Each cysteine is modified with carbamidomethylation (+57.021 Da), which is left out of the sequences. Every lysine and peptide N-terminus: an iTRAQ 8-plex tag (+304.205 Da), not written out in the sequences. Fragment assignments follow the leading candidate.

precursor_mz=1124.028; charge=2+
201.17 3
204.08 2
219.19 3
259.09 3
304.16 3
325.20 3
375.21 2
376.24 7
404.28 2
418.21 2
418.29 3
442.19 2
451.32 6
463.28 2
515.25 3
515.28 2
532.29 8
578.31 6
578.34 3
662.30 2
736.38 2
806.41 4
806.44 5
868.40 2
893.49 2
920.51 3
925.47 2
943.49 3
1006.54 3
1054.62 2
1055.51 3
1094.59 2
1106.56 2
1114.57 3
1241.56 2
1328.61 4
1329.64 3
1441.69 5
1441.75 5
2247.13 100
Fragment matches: 532.29 (y4); 376.24 (b1); 578.31 (b3); 1441.69 (y13); 806.41 (b5); 1328.61 (y12); 515.25 (y4-NH3); 1006.54 (b7); 463.28 (b2); 1241.56 (y11); 736.38 (y6); 418.21 (y3-NH3)
Top hit: ASDLDISSVMGMGFPPYR, 0.90
Chemical formula: C92[13C]7H155N24[15N]O30S2
Matched intensity: 21%
Bonds covered: 8 of 17
From protein: Uncharacterized protein (Ahy_A04g020840, A0A445DIP1)
Species: Arachis hypogaea
Neutral mass: 2246.041 Da
Stretches of unproven order: L4-D5, S8-M12, G13-F14, P15-R18

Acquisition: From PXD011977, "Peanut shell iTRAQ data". Sample source (organism): Arachis hypogaea. Recorded for this sample: run type: fraction series; material: shell; extract: high-pH reversed-phase peptide fraction; itraq channels: mixed treatment conditions. The peptides result from digestion with trypsin. Which instrument? TripleTOF 5600.